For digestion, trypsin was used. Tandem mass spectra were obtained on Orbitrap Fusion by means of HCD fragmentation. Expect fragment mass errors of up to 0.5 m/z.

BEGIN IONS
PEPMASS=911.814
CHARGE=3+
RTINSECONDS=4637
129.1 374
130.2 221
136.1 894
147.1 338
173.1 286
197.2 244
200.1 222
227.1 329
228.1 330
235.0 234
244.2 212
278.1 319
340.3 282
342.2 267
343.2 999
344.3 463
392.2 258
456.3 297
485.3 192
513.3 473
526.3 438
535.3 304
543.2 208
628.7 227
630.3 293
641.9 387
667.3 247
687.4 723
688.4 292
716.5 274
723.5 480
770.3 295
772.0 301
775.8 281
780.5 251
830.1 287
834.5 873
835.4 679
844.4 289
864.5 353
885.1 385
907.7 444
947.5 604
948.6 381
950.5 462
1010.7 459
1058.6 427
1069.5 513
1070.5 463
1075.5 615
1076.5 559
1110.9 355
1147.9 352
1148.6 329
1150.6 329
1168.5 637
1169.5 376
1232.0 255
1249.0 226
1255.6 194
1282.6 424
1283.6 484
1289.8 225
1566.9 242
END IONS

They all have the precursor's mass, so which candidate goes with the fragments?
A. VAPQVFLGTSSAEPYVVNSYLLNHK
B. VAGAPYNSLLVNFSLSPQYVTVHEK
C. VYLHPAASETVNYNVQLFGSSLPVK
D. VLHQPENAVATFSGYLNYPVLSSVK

C (VYLHPAASETVNYNVQLFGSSLPVK). Per candidate, the matched b and y ions number 5 for A, 4 for B, 21 for C and 4 for D.

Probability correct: 99%
Labelled peaks: 129.1 [y1-H2O]; 136.1 [Imm-Y]; 147.1 [y1]; 235.0 [a2]; 343.2 [y3]; 456.3 [y4]; 513.3 [b4]; 535.3 [b10++]; 543.2 [y5]; 630.3 [y6]; 641.9 [b12++]; 687.4 [y7]; 688.4 [y7 iso1]; 723.5 [b13++]; 780.5 [b14++]; 830.1 [b15++]; 834.5 [y8]; 947.5 [y9]; 948.6 [y9 iso1]; 950.5 [b17++]; 1069.5 [b10]; 1075.5 [y10]; 1110.9 [y21++]; 1150.6 [b11-H2O]; 1168.5 [b11]; 1169.5 [b11 iso1]; 1282.6 [b12]